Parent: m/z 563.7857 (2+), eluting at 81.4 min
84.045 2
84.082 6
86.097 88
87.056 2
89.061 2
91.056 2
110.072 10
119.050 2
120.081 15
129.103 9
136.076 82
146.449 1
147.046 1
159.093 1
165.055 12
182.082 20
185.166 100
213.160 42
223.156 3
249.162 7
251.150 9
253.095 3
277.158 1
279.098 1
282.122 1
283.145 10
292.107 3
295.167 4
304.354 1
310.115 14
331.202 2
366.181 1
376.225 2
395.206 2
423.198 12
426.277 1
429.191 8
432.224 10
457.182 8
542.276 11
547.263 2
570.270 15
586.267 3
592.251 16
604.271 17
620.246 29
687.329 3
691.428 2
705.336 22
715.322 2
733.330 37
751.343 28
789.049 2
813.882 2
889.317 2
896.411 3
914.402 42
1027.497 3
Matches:
1. VLYFGDHIY (0.75)
2. VLYFGDHLY (0.25)
These differ only by I and L, which have the same mass.
Measured neutral mass: 1125.557 Da
Labelled peaks, taking the likeliest candidate:
- a_2+, 185.17
- imm(L/I), 86.10
- imm(Y), 136.08
- y_7+, 914.40
- b_2+, 213.16
- y_6-H2O+, 733.33
- y_6+, 751.34
- y_1+, 182.08
- y_5+, 604.27
- imm(F), 120.08
- int GDH, 310.12
- int GDHI, 423.20
- y_3+, 432.22
- imm(H), 110.07
- int HI, 251.15
- int FGDH, 457.18
- y_2+, 295.17
- int HI-CO, 223.16
- y_8+, 1027.50
- int DH, 253.10
- y_5-H2O+, 586.27
- b_3+, 376.23
- int DHI, 366.18

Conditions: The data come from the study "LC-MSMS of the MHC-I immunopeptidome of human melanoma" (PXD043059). The sample comes from Homo sapiens. Sample conditions: extract: MHC class I immunoprecipitated peptides. Measurement was carried out with no protease digestion. Instrument of acquisition: orbitrap.